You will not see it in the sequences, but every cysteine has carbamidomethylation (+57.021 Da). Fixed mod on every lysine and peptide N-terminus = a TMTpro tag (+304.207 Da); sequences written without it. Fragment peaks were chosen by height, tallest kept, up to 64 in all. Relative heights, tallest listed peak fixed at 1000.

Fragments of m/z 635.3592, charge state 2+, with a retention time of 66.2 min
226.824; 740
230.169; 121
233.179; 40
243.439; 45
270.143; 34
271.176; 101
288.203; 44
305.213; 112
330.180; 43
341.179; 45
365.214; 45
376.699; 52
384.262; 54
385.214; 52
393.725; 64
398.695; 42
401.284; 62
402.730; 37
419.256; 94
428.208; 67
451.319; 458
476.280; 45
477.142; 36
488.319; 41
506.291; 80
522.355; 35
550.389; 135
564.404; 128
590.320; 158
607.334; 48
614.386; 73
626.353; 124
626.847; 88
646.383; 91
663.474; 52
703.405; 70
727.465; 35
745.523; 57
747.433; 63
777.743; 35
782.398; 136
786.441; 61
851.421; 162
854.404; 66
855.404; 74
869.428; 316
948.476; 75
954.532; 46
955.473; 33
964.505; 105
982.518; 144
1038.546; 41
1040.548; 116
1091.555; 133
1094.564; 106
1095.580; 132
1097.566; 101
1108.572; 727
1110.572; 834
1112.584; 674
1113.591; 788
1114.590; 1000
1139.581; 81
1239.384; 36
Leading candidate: NSEFSLLR
Confidence: 0.99
Modifications: only the fixed ones | Monoisotopic mass: 1268.7049 Da | Precursor mass error: -0.9 ppm | Backbone bonds with an ion: 6 of 7 | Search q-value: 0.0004 | Protein match: Zinc-regulated TonB-dependent outer membrane receptor (Bd3370, Q6MI10) | Protein positions: 308-315 | Taxon: Bdellovibrio bacteriovorus | Observed mass: 1268.704 Da
Interpreted peaks:
m/z 271.176: y2-17
m/z 288.203: y2
m/z 305.213: intact tag
m/z 384.262: y3-17
m/z 401.284: y3
m/z 419.256: b1
m/z 488.319: y4
m/z 506.291: b2
m/z 607.334: a3
m/z 626.353: prec-18(2+)
m/z 626.847: prec-17(2+)
m/z 782.398: b4
m/z 851.421: b5-18
m/z 869.428: b5
m/z 964.505: b6-18
m/z 982.518: b6
m/z 1095.580: b7

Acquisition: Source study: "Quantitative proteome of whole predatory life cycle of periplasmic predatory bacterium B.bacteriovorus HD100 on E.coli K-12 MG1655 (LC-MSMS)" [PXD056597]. The sample material stems from Bdellovibrio bacteriovorus HD100. Proteins were digested with trypsin. Instrument of acquisition: Orbitrap Fusion Lumos.